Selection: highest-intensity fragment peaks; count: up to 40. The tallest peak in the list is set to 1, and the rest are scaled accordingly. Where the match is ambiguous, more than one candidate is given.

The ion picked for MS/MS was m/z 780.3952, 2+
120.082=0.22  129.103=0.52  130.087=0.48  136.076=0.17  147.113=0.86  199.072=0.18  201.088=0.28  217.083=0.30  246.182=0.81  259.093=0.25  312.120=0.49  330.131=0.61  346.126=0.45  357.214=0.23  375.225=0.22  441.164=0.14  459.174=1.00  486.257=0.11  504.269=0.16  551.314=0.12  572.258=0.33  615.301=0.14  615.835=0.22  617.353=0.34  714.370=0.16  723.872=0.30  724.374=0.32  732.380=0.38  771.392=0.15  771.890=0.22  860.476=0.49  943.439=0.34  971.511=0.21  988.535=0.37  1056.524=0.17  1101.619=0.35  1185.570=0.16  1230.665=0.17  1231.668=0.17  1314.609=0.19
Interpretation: (ac)-ASEELQKDLEEVK - confident
Molecular formula: C66H110N16O27
Monoisotopic mass: 1558.7726 Da
Backbone bonds with an ion: 12 of 12
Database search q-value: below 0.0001
Source protein: Calcyclin-binding protein (CACYBP, Q9HB71)
Precursor neutral mass: 1558.776 Da
Order not shown by the fragments: none
Annotation:
120.082=0.22(none)  129.103=0.52(y1-H2O)  130.087=0.48(y1-NH3)  136.076=0.17(none)  147.113=0.86(y1)  199.072=0.18(internal SE-H2O)  201.088=0.28(b2)  217.083=0.30(internal SE)  246.182=0.81(y2)  259.093=0.25(internal EE)  312.120=0.49(b3-H2O)  330.131=0.61(b3)  346.126=0.45(internal SEE)  357.214=0.23(y3-H2O)  375.225=0.22(y3)  441.164=0.14(b4-H2O)  459.174=1.00(b4)  486.257=0.11(y4-H2O)  504.269=0.16(y4)  551.314=0.12(y9^2)  572.258=0.33(b5)  615.301=0.14(none)  615.835=0.22(y10^2)  617.353=0.34(y5)  714.370=0.16(y6-H2O)  723.872=0.30(y12^2)  724.374=0.32(y12^2 isotope)  732.380=0.38(y6)  771.392=0.15(p-H2O^2)  771.890=0.22(p-NH3^2)  860.476=0.49(y7)  943.439=0.34(b8)  971.511=0.21(y8-NH3)  988.535=0.37(y8)  1056.524=0.17(b9)  1101.619=0.35(y9)  1185.570=0.16(b10)  1230.665=0.17(y10)  1231.668=0.17(y10 isotope)  1314.609=0.19(b11)

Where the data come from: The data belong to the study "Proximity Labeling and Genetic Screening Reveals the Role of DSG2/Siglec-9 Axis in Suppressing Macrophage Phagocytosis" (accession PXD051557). This one is from Homo sapiens. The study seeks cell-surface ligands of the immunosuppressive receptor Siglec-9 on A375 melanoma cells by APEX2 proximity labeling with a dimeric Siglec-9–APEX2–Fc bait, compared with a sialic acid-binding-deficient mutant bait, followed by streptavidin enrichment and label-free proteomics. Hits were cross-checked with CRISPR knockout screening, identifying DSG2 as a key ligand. Proteolysis was carried out with trypsin. Fragmentation was carried out by HCD, with Q Exactive as the instrument.